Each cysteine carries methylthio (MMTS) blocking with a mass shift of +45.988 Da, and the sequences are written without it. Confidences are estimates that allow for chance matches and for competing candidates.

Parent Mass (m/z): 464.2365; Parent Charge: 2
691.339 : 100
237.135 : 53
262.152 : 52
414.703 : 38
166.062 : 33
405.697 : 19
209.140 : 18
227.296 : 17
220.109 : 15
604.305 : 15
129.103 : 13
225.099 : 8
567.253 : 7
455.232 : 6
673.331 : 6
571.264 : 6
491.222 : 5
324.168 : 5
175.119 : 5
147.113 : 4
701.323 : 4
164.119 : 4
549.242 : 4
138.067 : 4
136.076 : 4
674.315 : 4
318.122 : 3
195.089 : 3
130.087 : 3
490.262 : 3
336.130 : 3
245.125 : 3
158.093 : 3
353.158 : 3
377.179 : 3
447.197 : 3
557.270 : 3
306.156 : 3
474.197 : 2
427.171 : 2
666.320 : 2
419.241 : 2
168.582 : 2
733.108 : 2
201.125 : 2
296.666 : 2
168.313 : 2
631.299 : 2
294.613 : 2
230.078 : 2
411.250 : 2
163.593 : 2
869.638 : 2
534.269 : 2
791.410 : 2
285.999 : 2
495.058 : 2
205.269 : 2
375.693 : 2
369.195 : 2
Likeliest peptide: VHSLNDSR [secure, 99%]
PTMs: none
Formula: C37H62N14O14
Error: +1.6 ppm
Intensity explained: 67%
Cleavages seen: 7 of 7
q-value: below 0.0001
Measured neutral mass: 926.458 Da
Peak identities: 175.119 y1 +R, 262.152 y2 +S, 377.179 y3 +D, 491.222 y4 +N, 604.305 y5 +L, 691.339 y6 +S, 414.703 y7^2 +H, 237.135 b2 +VH, 324.168 b3 +S, 666.320 b6 +LND, 158.093 y1-NH3, 245.125 y2-NH3, 474.197 y4-NH3, 673.331 y6-H2O, 674.315 y6-NH3, 405.697 y7-H2O^2, 306.156 b3-H2O, 419.241 b4-H2O, 534.269 b5-NH3, 209.140 a2, 455.232 precursor-H2O^2, 201.125 int. SL, 225.099 int. HS, 230.078 int. ND

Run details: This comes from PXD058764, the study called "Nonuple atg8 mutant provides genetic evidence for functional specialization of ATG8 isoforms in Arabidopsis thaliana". The sample was prepared from Arabidopsis thaliana. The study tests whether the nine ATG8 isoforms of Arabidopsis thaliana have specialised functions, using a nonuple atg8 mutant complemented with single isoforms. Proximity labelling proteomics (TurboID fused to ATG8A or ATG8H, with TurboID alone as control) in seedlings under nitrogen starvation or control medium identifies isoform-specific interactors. Recorded for this sample: strain: Col-0; material: seedlings, 7-day-old; extract: streptavidin pull-down of biotinylated proteins, on-bead trypsin digest. The proteins had been digested by trypsin. Measured on Orbitrap Exploris 480 (HCD).